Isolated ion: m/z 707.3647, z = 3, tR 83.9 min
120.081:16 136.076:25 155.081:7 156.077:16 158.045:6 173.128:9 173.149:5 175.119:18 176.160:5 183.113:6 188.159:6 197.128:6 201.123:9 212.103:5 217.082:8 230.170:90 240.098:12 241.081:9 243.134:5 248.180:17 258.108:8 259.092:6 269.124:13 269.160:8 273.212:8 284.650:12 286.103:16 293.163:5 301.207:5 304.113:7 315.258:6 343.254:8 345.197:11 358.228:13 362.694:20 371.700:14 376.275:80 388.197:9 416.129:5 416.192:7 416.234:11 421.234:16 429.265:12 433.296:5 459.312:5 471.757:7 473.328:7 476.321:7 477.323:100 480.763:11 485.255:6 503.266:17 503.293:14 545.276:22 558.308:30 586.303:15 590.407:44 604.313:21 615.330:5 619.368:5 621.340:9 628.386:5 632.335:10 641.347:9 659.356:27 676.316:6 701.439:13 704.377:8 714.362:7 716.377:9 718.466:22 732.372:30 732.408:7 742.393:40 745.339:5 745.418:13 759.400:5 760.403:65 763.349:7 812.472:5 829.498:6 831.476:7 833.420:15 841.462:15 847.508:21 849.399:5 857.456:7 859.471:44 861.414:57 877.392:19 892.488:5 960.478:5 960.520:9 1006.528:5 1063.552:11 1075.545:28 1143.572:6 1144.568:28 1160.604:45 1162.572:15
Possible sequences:
1. [TMT6plex]-DASTQEVPGNFLETINR (confidence 0.99)
Formula: C88[13C]4H147N24[15N]O32 | Calculated monoisotopic mass: 2119.0749 Da | Precursor mass error: -1.2 ppm | Explained intensity: 30% | Cleavages seen: 14 of 16 | Protein: Probable cytochrome P450 12a5, mitochondrial (Cyp12a5, Q9VE01)
Peak labels: 175.119: y1+, 503.293: y4+, 632.335: y5+, 745.418: y6+, 892.488: y7+, 1006.528: y8+, 1063.552: y9+, 1160.604: y10+, 345.197: b1+, 416.234: b2+, 503.266: b3+, 604.313: b4+, 732.372: b5+, 861.414: b6+, 960.478: b7+, 1143.572: y10-NH3+, 621.340: y11-H2O++, 485.255: b3-H2O+, 586.303: b4-H2O+, 714.362: b5-H2O+, 704.377: a5+, 833.420: a6+, 269.124: internal PGN, 416.192: internal PGNF, 120.081: imm. F, 230.170: intact tag
Probably mixed in: [TMT6plex]-QAETTVTDSLEQLTK[TMT6plex]/3 at m/z 708.06, with 376.275: y1+, 429.265: b2+, 477.323: y2+, 558.308: b3+, 590.407: y3+, 659.356: b4+, 718.466: y4+, 760.403: b5+, 847.508: y5+, 859.471: b6+, 960.520: b7+, 1075.545: b8+, 1162.572: b9+

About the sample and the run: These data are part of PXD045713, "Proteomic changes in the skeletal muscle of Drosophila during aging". Derived from Drosophila melanogaster. The sample: run type: fraction series; strain: w1118; material: thorax (skeletal muscle), male; mixed conditions: age 1 week and 8 weeks; fraction: 10. The digestion used trypsin. Fragmentation: HCD; instrument: Orbitrap Fusion.